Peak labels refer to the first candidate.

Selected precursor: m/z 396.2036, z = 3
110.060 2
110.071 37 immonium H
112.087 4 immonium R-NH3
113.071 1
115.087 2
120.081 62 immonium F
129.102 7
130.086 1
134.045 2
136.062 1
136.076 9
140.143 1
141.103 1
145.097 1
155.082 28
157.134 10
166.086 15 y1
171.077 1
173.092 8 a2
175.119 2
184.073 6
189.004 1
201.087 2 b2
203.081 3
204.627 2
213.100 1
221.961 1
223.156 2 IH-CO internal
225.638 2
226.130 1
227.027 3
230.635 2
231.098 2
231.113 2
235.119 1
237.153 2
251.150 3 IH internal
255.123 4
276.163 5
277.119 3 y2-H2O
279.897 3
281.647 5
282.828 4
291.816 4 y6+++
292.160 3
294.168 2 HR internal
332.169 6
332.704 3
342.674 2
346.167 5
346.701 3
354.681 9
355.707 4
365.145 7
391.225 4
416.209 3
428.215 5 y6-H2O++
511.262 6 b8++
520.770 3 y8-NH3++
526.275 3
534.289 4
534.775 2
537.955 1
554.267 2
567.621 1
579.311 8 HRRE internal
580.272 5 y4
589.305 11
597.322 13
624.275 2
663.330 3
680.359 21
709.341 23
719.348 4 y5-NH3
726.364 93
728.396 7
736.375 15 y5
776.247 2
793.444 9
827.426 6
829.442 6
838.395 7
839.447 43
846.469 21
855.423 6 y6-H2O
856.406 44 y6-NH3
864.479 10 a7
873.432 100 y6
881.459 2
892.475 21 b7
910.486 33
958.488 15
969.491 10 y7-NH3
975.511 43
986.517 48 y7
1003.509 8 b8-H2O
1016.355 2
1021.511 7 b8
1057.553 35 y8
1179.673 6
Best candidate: EAIHRREEF - high, 99%
Explained intensity: 46%; Protein's organism: Homo sapiens; Precursor neutral mass: 1185.589 Da; Residues whose order the peaks leave open: R6-E7

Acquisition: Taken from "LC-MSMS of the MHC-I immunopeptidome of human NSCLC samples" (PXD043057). The origin of the sample is Homo sapiens. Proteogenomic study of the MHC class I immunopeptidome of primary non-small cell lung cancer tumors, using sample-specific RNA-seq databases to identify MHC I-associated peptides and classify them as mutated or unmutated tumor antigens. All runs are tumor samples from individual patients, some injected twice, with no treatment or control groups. Enzyme field: none; sample not digested. Data were collected on orbitrap.